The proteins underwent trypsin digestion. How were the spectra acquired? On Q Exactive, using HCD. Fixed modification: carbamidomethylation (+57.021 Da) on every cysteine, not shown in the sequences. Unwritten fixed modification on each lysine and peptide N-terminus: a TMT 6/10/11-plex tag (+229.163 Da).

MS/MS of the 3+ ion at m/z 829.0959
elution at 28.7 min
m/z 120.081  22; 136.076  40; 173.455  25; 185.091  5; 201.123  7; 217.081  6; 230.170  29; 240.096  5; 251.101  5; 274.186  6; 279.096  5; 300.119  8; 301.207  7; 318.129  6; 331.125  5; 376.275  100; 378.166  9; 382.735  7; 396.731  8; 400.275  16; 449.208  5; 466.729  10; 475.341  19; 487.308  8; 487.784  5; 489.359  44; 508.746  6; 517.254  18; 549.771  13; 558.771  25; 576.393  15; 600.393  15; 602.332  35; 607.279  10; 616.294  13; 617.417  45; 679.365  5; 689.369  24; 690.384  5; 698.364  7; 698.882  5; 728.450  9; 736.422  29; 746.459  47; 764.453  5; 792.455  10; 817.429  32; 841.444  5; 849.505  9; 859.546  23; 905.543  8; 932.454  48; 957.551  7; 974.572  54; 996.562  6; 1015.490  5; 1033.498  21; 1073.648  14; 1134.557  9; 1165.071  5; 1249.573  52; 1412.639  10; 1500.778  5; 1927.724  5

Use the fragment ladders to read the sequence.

For the precursor at m/z 829.0959 in charge state 3+, the neutral mass is 2484.266 Da.

y series from the C-terminal end, starting value H2O + H+ (19.018):
y1 376.275: +357.257 = K(+229.16)
y2 489.359: +113.084 = L/I
y3 617.417: +128.058 = Q
y4 746.459: +129.042 = E
y5 859.546: +113.087 = L/I
y6 974.572: +115.026 = D
y7 1073.648: +99.076 = V
The gap from the last y ion to the whole peptide (MH+) is 1411.63, which corresponds to a stretch that the mass alone does not identify

b-ion ladder, read starting at the N-terminus, from a single proton (1.007):
b1 301.207: +300.200 = A with the terminal +229.16
b2 400.275: +99.068 = V
b3 487.308: +87.033 = S
b4 602.332: +115.024 = D
b5 689.369: +87.037 = S
b6 817.429: +128.060 = Q
b7 932.454: +115.025 = D
b8 1033.498: +101.044 = T
b10 1249.573: +216.075 = tentatively D + T, or E + S, order unknown
b11 1412.639: +163.066 = Y

These singly charged ions give only part of the sequence: AVSDSQDT[gap 216.075]YVDLEQLK. Leu and Ile weigh the same, so both are written L.

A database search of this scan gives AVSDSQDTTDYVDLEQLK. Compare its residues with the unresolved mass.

Gap 216.075 -> TD (216.075)
Peptide mass: 2484.264 Da (calculated).

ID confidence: 0.99
Labelled peaks: y1 +K at 376.275, y2 +L at 489.359, y3 +Q at 617.417, y4 +E at 746.459, y5 +L at 859.546, y6 +D at 974.572, y6 2+ at 487.784, y7 +V at 1073.648, b1 +A at 301.207, b2 +V at 400.275, b3 +S at 487.308, b4 +D at 602.332, b5 +S at 689.369, b6 +Q at 817.429, b7 +D at 932.454, b8 +T at 1033.498, b10 +TD at 1249.573, b11 +Y at 1412.639, y3-NH3 at 600.393, y4-H2O at 728.450, y6-NH3 at 957.551, b8-H2O at 1015.490, int DT at 217.081, int DY-CO at 251.101, int DY at 279.096, int DTT-H2O at 300.119, int DTT at 318.129, int DSQ at 331.125, int DYV at 378.166, Imm-Y at 136.076, intact tag at 230.170